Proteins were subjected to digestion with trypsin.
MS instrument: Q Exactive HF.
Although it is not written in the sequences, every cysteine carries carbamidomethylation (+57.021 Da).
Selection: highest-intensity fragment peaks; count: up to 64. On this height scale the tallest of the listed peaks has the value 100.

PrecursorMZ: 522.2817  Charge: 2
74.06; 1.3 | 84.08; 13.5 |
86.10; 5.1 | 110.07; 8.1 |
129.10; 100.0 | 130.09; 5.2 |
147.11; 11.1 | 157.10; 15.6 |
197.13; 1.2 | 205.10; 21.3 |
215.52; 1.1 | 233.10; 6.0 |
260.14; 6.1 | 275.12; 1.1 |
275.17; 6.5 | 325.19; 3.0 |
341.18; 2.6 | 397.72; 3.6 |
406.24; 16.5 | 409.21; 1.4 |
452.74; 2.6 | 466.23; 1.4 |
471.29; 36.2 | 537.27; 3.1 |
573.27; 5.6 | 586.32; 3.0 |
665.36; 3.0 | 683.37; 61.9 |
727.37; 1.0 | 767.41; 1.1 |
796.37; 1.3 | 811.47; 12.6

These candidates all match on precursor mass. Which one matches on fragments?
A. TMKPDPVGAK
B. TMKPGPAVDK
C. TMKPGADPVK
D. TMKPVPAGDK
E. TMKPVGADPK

TMKPDPVGAK (A). Matched fragment ions of the b and y series: 9 for A, 6 for B, 6 for C, 6 for D and 6 for E.

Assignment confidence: high, 99%
Assignments: y1-H2O at 129.10; y7 at 683.37; y5 at 471.29; a2 at 205.10; y8²⁺ at 406.24; internal VG at 157.10; immonium K-NH3 at 84.08; y8 at 811.47; y1 at 147.11; y3 at 275.17; internal MK at 260.14; b2 at 233.10; b5 at 573.27; y1-NH3 at 130.09; y8-NH3²⁺ at 397.72; internal PDPVGA at 537.27; y7-H2O at 665.36; internal PVGA at 325.19; y6 at 586.32; internal KPD at 341.18; internal PDPV at 409.21; internal PDPVG at 466.23; a1 at 74.06; internal PV at 197.13